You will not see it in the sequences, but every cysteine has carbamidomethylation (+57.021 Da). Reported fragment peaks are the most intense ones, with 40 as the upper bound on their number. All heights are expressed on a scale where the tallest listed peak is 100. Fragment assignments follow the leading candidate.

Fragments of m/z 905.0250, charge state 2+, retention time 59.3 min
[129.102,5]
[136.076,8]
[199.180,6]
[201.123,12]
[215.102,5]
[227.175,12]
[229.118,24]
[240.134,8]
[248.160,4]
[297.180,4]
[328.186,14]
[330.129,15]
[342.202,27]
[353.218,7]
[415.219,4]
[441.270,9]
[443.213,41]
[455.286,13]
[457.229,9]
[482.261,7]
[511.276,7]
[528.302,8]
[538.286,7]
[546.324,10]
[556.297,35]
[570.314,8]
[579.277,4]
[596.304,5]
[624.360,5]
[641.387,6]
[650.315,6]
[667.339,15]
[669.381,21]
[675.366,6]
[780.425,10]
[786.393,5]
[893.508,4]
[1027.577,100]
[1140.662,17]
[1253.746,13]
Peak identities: 1027.577: y10, 1140.662: y11, 1253.746: y12, 215.102: b2, 129.102: y1-H2O, 893.508: b8-H2O
Putative IDs:
  VDVNKLIEEKLGGGPIK	strong
Chemical formula: C81H141N21O25 | Intensity explained: 28% | Backbone bonds with an ion: 4 of 16 | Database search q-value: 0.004 | Taxon: Tepidimicrobium xylanilyticum | Order taken from the database: V1-D2, V3-K5, E8-K17

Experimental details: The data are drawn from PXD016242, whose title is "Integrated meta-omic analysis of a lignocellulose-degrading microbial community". The sample: organism: SEM1b microbial consortium (Ruminiclostridium thermocellum, Coprothermobacter proteolyticus, Methanothermobacter thermautotrophicus and others); material: cells from culture; medium: spruce cellulose medium; time: 18 h. Digestion: trypsin. The spectra come from Q Exactive, and fragmentation was by HCD.